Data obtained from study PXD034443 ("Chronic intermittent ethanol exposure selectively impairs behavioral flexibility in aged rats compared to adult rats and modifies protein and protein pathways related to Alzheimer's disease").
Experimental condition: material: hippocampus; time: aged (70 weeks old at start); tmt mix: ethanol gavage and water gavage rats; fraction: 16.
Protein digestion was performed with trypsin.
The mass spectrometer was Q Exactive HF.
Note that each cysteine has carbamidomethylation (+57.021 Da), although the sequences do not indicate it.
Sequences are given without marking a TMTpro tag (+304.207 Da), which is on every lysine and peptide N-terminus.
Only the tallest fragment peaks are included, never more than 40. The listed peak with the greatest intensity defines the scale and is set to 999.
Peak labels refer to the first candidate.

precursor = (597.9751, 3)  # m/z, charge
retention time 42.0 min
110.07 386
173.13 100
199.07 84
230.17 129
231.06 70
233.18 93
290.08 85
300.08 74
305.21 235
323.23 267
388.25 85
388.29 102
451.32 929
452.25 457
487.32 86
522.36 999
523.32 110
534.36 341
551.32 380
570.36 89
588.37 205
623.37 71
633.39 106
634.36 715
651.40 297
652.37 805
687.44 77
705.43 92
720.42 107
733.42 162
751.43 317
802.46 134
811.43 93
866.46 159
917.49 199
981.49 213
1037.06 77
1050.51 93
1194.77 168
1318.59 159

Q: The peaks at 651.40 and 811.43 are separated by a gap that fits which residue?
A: Here the gap is 160.03, a match for cysteine (C) with carbamidomethylation with its residue mass of 160.03.

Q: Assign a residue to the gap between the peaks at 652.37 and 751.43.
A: Taking the difference yields 99.06, in agreement with valine (V), residue mass 99.07.

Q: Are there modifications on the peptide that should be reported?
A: Yes - oxidation on M1 and deamidation on N5.

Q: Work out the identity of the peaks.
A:
| m/z | ion |
|---|---|
| 451.32 | y1 |
| 522.36 | y2 |
| 651.40 | y3 |
| 811.43 | y4 |
| 452.25 | b1 |
| 551.32 | b2 |
| 652.37 | b3 |
| 751.43 | b4 |
| 866.46 | b5 |
| 981.49 | b6 |
| 633.39 | y3-18 |
| 487.32 | b2-64 |
| 588.37 | b3-64 |
| 634.36 | b3-18 |
| 687.44 | b4-64 |
| 733.42 | b4-18 |
| 802.46 | b5-64 |
| 917.49 | b6-64 |
| 523.32 | a2 |
| 231.06 | int N[Deamidated]D |
| 290.08 | int CE |
| 305.21 | tag ion |

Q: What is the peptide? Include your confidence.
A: M[Oxidation]VTVN[Deamidated]DCEAK - 99%

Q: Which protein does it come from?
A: Sodium- and chloride-dependent GABA transporter 3 (Slc6a11, P31647), residues 601 to 610.

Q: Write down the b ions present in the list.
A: b1, b2, b3, b4, b5 and b6.

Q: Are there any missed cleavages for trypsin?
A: Missed sites: 0.